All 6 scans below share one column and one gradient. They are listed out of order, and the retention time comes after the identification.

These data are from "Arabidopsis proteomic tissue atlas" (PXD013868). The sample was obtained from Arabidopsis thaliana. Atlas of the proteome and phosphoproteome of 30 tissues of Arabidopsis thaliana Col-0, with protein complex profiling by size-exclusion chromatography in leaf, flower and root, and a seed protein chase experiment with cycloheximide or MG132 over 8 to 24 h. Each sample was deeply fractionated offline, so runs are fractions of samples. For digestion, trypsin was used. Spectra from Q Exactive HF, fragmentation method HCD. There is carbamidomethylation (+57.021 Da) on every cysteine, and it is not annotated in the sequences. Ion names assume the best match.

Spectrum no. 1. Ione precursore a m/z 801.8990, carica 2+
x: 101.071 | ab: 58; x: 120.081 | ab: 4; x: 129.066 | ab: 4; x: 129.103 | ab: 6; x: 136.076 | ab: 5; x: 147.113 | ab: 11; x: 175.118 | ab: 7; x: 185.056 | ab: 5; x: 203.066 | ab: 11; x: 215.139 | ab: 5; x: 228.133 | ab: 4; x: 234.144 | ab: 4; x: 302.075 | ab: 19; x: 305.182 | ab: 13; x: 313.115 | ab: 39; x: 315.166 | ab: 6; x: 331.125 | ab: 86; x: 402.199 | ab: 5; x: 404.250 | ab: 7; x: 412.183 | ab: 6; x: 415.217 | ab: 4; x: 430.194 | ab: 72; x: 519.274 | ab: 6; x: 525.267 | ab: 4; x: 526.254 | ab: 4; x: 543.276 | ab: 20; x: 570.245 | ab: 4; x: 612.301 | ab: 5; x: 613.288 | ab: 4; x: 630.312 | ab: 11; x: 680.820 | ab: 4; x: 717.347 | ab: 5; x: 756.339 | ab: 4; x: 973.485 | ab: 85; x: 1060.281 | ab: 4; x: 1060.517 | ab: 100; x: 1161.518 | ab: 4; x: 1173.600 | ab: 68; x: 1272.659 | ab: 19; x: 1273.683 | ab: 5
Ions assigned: 147.113 [y1], 234.144 [y2], 305.182 [y3], 404.250 [y4], 519.274 [y5], 973.485 [y9], 1060.517 [y10], 1173.600 [y11], 1272.659 [y12], 203.066 [b2], 331.125 [b3], 430.194 [b4], 543.276 [b5], 630.312 [b6], 129.103 [y1-H2O], 185.056 [b2-H2O], 313.115 [b3-H2O], 412.183 [b4-H2O], 525.267 [b5-H2O], 526.254 [b5-NH3], 612.301 [b6-H2O], 613.288 [b6-NH3], 402.199 [a4], 228.133 [int. QV], 315.166 [int. SQV], 570.245 [int. PDEID], 101.071 [Imm-Q]
Peptide: DSQVLSPDEIDVASK
Certainty: confident, 99%
RT: 67.4 min

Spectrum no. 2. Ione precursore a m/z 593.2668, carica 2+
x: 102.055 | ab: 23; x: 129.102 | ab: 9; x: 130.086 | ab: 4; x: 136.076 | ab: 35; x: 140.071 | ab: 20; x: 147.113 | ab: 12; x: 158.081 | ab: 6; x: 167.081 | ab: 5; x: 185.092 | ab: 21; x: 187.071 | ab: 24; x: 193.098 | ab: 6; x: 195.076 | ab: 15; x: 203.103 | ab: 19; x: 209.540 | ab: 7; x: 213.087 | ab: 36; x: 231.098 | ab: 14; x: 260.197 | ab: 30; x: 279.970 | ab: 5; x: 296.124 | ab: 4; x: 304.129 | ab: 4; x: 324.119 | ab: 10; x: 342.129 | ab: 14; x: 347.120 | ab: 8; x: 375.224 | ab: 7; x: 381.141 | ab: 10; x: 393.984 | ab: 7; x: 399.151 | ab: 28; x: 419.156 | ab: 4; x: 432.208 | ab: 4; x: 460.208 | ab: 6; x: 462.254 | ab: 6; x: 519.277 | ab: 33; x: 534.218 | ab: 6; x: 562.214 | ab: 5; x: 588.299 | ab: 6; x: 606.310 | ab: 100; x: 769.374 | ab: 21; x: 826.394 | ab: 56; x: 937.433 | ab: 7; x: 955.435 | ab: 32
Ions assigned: 147.113 [y1], 260.197 [y2], 375.224 [y3], 462.254 [y4], 519.277 [y5], 606.310 [y6], 769.374 [y7], 826.394 [y8], 955.435 [y9], 231.098 [b2], 129.102 [y1-H2O], 130.086 [y1-NH3], 588.299 [y6-H2O], 937.433 [y9-H2O], 213.087 [b2-H2O], 342.129 [b3-H2O], 399.151 [b4-H2O], 562.214 [b5-H2O], 102.055 [a1], 203.103 [a2], 187.071 [int. EG], 347.120 [int. SGSD], 136.076 [Imm-Y]
Peptide: ETEGYSGSDLK
Certainty: confident, 99%
RT: 33.0 min

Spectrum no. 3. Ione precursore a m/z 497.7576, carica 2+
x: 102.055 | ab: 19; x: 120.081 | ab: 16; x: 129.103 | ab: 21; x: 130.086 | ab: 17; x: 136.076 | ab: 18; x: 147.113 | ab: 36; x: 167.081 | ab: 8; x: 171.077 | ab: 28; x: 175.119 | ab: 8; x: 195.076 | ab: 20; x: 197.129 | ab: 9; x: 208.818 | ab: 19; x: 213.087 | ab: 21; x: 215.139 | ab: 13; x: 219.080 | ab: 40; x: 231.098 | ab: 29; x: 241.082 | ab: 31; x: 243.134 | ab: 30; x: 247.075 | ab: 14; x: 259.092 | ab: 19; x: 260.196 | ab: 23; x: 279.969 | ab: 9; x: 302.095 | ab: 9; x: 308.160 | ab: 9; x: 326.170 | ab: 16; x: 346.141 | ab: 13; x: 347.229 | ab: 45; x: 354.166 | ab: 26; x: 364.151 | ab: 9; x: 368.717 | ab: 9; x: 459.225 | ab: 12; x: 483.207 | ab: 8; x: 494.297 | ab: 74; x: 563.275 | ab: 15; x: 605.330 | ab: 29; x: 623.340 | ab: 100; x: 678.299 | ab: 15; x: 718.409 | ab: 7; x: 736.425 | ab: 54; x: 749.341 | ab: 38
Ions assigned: 147.113 [y1], 260.196 [y2], 347.229 [y3], 494.297 [y4], 623.340 [y5], 736.425 [y6], 368.717 [y6++], 259.092 [b2], 129.103 [y1-H2O], 130.086 [y1-NH3], 605.330 [y5-H2O], 718.409 [y6-H2O], 241.082 [b2-H2O], 354.166 [b3-H2O], 483.207 [b4-H2O], 102.055 [a1], 231.098 [a2], 215.139 [int. EI-CO], 243.134 [int. EI], 346.141 [int. EFS-H2O], 364.151 [int. EFS], 120.081 [Imm-F]
Peptide: EEIEFSIK
Certainty: confident, 99%
RT: 70.2 min

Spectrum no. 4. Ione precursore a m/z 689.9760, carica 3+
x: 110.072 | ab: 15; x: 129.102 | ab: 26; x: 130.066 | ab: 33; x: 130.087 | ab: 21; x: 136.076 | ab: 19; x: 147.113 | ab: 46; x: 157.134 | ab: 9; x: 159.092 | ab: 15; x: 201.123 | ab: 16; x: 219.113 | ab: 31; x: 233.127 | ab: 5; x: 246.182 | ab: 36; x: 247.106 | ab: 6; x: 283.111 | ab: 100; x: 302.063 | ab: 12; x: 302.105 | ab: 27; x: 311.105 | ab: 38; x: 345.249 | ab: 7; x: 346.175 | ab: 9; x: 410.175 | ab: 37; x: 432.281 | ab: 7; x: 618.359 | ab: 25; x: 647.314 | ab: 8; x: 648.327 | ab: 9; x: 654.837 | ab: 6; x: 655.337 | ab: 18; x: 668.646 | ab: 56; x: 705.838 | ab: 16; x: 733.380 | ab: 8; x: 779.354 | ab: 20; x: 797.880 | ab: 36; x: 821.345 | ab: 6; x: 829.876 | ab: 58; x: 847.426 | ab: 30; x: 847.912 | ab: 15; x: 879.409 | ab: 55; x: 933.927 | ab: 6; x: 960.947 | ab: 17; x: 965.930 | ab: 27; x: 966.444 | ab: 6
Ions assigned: 147.113 [y1], 246.182 [y2], 345.249 [y3], 432.281 [y4], 618.359 [y5], 733.380 [y6], 847.426 [y7], 648.327 [y10++], 705.838 [y11++], 779.354 [y12++], 829.876 [y13++], 879.409 [y14++], 960.947 [y15++], 311.105 [b2], 410.175 [b3], 129.102 [y1-H2O], 130.087 [y1-NH3], 797.880 [y13-CH4SO++], 247.106 [b2-CH4SO], 346.175 [b3-CH4SO], 283.111 [a2], 668.646 [parent-CH4SO+++], 201.123 [int. VT], 136.076 [Imm-Y], 159.092 [Imm-W]
Peptide: M(ox)YVTM(ox)DRYENDWSVVK
Certainty: confident, 99%
RT: 63.7 min

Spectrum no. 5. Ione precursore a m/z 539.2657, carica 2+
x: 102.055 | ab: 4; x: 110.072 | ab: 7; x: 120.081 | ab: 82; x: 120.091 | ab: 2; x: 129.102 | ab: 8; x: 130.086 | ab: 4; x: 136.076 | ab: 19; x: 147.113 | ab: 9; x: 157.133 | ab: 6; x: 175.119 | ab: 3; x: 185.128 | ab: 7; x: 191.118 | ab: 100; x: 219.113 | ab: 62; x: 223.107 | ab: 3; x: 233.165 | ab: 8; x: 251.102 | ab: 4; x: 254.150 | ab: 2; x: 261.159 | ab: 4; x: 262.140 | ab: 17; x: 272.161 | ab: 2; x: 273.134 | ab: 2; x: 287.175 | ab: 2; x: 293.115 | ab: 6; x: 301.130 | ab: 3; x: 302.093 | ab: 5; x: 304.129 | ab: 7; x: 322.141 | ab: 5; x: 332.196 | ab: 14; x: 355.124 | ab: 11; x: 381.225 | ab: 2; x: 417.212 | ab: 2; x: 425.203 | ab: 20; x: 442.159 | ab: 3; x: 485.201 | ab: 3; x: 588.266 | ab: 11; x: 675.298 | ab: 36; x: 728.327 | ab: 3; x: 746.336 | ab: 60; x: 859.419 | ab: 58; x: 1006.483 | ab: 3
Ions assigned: 147.113 [y1], 262.140 [y2], 425.203 [y3], 588.266 [y4], 675.298 [y5], 746.336 [y6], 859.419 [y7], 1006.483 [y8], 219.113 [b2], 332.196 [b3], 129.102 [y1-H2O], 130.086 [y1-NH3], 728.327 [y6-H2O], 191.118 [a2], 157.133 [int. LA-CO], 185.128 [int. LA], 223.107 [int. SY-CO], 233.165 [int. FL-CO], 251.102 [int. SY], 254.150 [int. LAS-H2O], 261.159 [int. FL], 272.161 [int. LAS], 304.129 [int. ASY-H2O], 322.141 [int. ASY], 442.159 [int. YYD], 485.201 [int. ASYY], 120.081 [Imm-F], 136.076 [Imm-Y]
Peptide: AFLASYYDK
Certainty: confident, 99%
RT: 64.9 min

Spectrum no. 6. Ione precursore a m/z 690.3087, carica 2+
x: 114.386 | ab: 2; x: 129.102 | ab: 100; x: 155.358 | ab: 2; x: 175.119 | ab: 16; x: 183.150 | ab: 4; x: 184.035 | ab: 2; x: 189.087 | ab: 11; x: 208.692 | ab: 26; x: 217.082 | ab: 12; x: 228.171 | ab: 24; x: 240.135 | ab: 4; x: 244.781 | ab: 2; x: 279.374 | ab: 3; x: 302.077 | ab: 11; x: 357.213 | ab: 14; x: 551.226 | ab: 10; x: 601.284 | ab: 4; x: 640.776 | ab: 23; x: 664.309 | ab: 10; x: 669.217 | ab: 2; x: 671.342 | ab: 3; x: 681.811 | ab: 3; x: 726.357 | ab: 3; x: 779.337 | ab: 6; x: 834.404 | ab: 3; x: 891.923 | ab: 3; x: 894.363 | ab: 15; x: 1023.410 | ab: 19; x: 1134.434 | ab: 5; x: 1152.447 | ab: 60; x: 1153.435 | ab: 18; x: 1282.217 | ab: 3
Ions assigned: 175.119 [y1], 551.226 [y4], 664.309 [y5], 779.337 [y6], 894.363 [y7], 1023.410 [y8], 1152.447 [y9], 640.776 [y10++], 228.171 [b2], 357.213 [b3], 601.284 [b5], 1134.434 [y9-H2O]
Peptide: VKEEDDITCDR
Certainty: confident, 99%
RT: 27.7 min